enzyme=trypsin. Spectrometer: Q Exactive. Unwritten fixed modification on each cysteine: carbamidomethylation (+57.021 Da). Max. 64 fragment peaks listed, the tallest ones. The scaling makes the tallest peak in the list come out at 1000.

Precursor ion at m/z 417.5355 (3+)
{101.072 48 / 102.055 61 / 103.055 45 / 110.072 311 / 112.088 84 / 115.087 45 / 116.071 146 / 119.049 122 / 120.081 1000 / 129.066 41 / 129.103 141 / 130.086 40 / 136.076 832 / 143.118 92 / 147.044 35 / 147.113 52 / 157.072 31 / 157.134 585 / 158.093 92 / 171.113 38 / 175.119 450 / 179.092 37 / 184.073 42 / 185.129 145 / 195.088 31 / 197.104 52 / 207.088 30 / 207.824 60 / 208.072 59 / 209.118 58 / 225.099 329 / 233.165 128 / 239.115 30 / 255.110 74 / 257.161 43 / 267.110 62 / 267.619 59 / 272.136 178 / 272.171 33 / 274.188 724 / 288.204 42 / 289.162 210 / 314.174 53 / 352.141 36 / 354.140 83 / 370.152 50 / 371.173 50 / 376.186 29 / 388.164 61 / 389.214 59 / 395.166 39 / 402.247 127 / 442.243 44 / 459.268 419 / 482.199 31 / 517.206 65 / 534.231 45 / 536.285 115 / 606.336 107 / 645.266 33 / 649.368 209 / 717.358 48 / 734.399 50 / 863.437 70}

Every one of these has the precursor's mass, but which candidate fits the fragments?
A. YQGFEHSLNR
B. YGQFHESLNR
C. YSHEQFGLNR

The answer is C. Matches (b and y ions) = 3 for A, 3 for B and 10 for C.

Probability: 99%
Interpreted peaks:
imm. Q	101.072
imm. E	102.055
imm. H	110.072
imm. R-NH3	112.088
imm. F	120.081
imm. Y	136.076
internal GL-CO	143.118
y1-NH3	158.093
internal GL	171.113
y1	175.119
internal SH-CO	197.104
internal SH-H2O	207.088
internal SH	225.099
internal HE-CO	239.115
internal HE	267.110
y2-NH3	272.136
y2	289.162
internal SHE	354.140
b3-H2O	370.152
b3	388.164
internal HEQ	395.166
y3	402.247
y4-NH3	442.243
y4	459.268
internal SHEQ	482.199
b4	517.206
y5	606.336
b5	645.266
y6	734.399
y7	863.437